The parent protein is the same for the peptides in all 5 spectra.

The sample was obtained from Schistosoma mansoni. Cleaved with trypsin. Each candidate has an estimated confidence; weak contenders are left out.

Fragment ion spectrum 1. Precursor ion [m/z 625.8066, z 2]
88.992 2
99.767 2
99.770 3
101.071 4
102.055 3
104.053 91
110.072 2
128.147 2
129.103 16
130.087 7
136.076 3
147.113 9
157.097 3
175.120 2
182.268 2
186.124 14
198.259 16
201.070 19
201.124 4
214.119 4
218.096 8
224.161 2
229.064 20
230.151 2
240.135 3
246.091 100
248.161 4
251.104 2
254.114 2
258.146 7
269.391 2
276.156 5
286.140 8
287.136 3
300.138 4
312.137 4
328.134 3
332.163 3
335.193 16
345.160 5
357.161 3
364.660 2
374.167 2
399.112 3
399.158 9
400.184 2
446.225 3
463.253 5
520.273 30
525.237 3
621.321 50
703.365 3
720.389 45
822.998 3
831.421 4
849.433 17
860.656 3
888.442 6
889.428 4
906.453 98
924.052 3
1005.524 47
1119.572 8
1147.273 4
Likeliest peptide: MNVGEVTGQSTK, high
Labelled peaks: 147.11 [y1] | 248.16 [y2] | 335.19 [y3] | 463.25 [y4] | 520.27 [y5] | 621.32 [y6] | 720.39 [y7] | 849.43 [y8] | 906.45 [y9] | 1005.52 [y10] | 1119.57 [y11] | 246.09 [b2] | 345.16 [b3] | 129.10 [y1-H2O] | 130.09 [y1-NH3] | 230.15 [y2-H2O] | 446.23 [y4-NH3] | 703.37 [y7-NH3] | 831.42 [y8-H2O] | 888.44 [y9-H2O] | 889.43 [y9-NH3] | 229.06 [b2-NH3] | 328.13 [b3-NH3] | 218.10 [a2] | 157.10 [VG internal] | 186.12 [NV-CO internal] | 201.12 [VT internal] | 214.12 [NV internal] | 240.14 [VTG-H2O internal] | 258.15 [VTG internal] | 286.14 [VGE internal] | 287.14 [TGQ internal] | 374.17 [TGQS internal] | 400.18 [NVGE internal] | 101.07 [Q immonium] | 102.06 [E immonium] | 104.05 [M immonium]

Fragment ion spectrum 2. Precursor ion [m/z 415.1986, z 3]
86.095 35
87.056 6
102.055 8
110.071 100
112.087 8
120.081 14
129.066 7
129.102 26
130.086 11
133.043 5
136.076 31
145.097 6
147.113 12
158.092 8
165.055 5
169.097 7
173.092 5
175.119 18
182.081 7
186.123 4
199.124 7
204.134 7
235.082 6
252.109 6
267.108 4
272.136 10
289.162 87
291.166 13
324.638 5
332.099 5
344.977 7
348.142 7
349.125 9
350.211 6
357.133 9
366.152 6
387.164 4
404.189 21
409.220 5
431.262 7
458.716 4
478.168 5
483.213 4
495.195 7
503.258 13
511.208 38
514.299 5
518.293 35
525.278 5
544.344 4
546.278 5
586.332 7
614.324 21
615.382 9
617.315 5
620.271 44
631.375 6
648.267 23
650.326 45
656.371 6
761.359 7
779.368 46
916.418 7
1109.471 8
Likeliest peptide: VNNHEFVDNR, high
Labelled peaks: 175.12 [y1] | 289.16 [y2] | 404.19 [y3] | 503.26 [y4] | 650.33 [y5] | 779.37 [y6] | 916.42 [y7] | 458.72 [y7++] | 158.09 [y1-NH3] | 272.14 [y2-NH3] | 387.16 [y3-NH3] | 761.36 [y6-H2O] | 186.12 [a2] | 252.11 [NH internal] | 267.11 [HE internal] | 366.15 [NNH internal] | 495.20 [NNHE internal] | 87.06 [N immonium] | 102.06 [E immonium] | 110.07 [H immonium] | 112.09 [R-NH3 immonium] | 120.08 [F immonium]
Probable co-eluting peptide: RKEAEIGGLSGK/3 at m/z 415.57, with 147.11 [y1] | 204.13 [y2] | 291.17 [y3] | 518.29 [y6] | 614.32 [b5] | 631.38 [y7]

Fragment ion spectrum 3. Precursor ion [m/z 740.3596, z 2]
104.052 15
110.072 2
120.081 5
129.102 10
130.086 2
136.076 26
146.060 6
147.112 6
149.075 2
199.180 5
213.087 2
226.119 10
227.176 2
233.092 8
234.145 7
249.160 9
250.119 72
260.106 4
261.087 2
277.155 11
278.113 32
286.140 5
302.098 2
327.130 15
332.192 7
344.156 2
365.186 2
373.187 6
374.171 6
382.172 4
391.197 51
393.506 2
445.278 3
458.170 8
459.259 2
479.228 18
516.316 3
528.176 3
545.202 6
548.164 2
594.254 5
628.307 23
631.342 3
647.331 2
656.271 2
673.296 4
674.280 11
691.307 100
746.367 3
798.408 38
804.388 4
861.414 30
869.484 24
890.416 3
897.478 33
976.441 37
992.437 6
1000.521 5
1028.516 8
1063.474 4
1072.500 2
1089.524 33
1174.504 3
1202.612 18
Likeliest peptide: NYLLDGLPDNMSK, high
Labelled peaks: 147.11 [y1] | 234.15 [y2] | 365.19 [y3] | 479.23 [y4] | 594.25 [y5] | 691.31 [y6] | 804.39 [y7] | 861.41 [y8] | 976.44 [y9] | 1089.52 [y10] | 1202.61 [y11] | 278.11 [b2] | 391.20 [b3] | 129.10 [y1-H2O] | 130.09 [y1-NH3] | 673.30 [y6-H2O] | 674.28 [y6-NH3] | 1072.50 [y10-NH3] | 260.11 [b2-H2O] | 261.09 [b2-NH3] | 373.19 [b3-H2O] | 374.17 [b3-NH3] | 250.12 [a2] | 199.18 [LL-CO internal] | 213.09 [PD internal] | 227.18 [LL internal] | 249.16 [YL-CO internal] | 277.16 [YL internal] | 286.14 [LDG internal] | 327.13 [PDN internal] | 458.17 [PDNM internal] | 545.20 [PDNMS internal] | 104.05 [M immonium] | 136.08 [Y immonium]

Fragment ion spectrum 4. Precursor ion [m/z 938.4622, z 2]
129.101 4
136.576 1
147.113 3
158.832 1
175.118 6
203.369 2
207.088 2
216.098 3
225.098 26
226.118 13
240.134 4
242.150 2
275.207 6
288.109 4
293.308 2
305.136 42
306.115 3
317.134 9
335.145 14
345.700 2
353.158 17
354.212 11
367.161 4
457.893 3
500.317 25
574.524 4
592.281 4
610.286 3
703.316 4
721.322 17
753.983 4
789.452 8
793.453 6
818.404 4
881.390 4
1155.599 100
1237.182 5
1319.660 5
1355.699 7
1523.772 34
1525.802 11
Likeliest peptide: HSQPAAEPGPDTTSPQKK, high
Labelled peaks: 147.11 [y1] | 275.21 [y2] | 500.32 [y4] | 789.45 [y7] | 1155.60 [y11] | 1355.70 [y13] | 1523.77 [y15] | 225.10 [b2] | 353.16 [b3] | 592.28 [b6] | 721.32 [b7] | 129.10 [y1-H2O] | 207.09 [b2-H2O] | 335.15 [b3-H2O] | 703.32 [b7-H2O] | 216.10 [SQ internal] | 226.12 [QP internal] | 240.13 [PAA internal] | 354.21 [PQK internal] | 367.16 [PGPD internal]

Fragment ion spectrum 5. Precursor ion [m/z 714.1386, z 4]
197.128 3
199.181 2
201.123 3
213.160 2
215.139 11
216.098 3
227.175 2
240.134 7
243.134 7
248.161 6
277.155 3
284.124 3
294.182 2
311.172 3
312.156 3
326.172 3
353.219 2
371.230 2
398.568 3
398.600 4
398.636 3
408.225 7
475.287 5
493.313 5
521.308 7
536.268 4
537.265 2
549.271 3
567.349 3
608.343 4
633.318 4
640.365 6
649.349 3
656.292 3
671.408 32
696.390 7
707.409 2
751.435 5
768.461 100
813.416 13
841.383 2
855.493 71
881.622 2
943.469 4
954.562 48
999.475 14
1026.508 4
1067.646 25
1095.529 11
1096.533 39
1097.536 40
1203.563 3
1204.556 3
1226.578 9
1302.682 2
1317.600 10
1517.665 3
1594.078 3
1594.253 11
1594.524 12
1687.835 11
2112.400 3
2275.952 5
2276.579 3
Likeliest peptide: LEKPVESQDKFSGQNVLVSPPVNITK, high
Labelled peaks: 248.16 [y2] | 475.29 [y4] | 671.41 [y6] | 768.46 [y7] | 855.49 [y8] | 954.56 [y9] | 1067.65 [y10] | 243.13 [b2] | 371.23 [b3] | 567.35 [b5] | 696.39 [b6] | 1026.51 [b9] | 1687.84 [b15] | 751.44 [y7-NH3] | 353.22 [b3-H2O] | 215.14 [a2] | 197.13 [PV internal] | 213.16 [VL internal] | 216.10 [SQ internal] | 294.18 [PPV internal] | 311.17 [PVN internal] | 326.17 [PVE internal] | 408.23 [PPVN internal] | 521.31 [PPVNI internal] | 656.29 [PVESQD internal]

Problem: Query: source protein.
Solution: Ubiquitin associated protein 2 (A0A5K4F6F3).

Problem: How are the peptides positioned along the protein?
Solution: VNNHEFVDNR (14-23), HSQPAAEPGPDTTSPQKK (114-131), LEKPVESQDKFSGQNVLVSPPVNITK (137-162), NYLLDGLPDNMSK (480-492), MNVGEVTGQSTK (493-504).

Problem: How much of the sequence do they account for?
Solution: The peptides cover 79 of the 905 residues, i.e. 9%.